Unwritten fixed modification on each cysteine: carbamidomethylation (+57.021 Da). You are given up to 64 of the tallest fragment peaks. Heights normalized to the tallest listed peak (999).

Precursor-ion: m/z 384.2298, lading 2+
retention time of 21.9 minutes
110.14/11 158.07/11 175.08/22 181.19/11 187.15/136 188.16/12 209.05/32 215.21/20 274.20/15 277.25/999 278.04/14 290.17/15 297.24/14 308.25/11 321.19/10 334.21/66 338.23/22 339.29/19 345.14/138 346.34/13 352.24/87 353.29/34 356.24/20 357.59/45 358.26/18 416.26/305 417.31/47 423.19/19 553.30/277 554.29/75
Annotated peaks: y1 (175.08), a2 (187.15), y5++ (277.25), b3-H2O (334.21), y3 (345.14), b3 (352.24), y4 (416.26), y4 M+1 (417.31), y5 (553.30), y5 M+1 (554.29)
Assignment: TIHAAVR - 99%
Modified residues: none
Calculated mass: 766.4450 Da
Precursor error: +0.1 ppm
Bond coverage: 4 of 6
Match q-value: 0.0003
Source protein: pyruvate, phosphate dikinase (TCDM_00696, V5BBD4)
Order taken from the database: T1-I2, A5-V6

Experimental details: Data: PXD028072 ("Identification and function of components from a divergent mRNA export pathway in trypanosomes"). organism=Trypanosoma cruzi Dm28c. Sample details: strain: Dm28c; genotype: wild type. The digest was prepared with trypsin. Instrument of acquisition: LTQ Orbitrap XL ETD. Low-resolution MS/MS; allow 0.5 m/z on fragment masses.